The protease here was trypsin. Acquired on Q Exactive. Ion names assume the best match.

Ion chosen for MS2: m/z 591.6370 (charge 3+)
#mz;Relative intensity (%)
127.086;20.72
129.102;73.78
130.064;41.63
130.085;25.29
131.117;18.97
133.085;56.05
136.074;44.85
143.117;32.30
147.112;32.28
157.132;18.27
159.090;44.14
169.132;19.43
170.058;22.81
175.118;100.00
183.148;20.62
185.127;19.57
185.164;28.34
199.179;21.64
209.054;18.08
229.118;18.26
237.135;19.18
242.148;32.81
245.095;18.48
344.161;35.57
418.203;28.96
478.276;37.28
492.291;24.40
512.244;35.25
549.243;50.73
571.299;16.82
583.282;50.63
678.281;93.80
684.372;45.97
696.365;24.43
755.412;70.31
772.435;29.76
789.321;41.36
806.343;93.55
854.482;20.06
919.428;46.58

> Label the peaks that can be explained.
157.132 → internal-LA-CO
175.118 → y1
185.127 → internal-LA
242.148 → internal-LQ
245.095 → b2
344.161 → b3
418.203 → y3
549.243 → y4
678.281 → y5
684.372 → b7
755.412 → b8
789.321 → y6-NH3
806.343 → y6
854.482 → b9
919.428 → y7

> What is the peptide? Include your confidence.
M(ox)PVLGGLAVLQEMNER
Probability correct: 99%

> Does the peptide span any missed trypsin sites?
None were missed.

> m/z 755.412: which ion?
It is b8 at m/z 755.412: the first 8 residues (MPVLGGLA), charge 1+.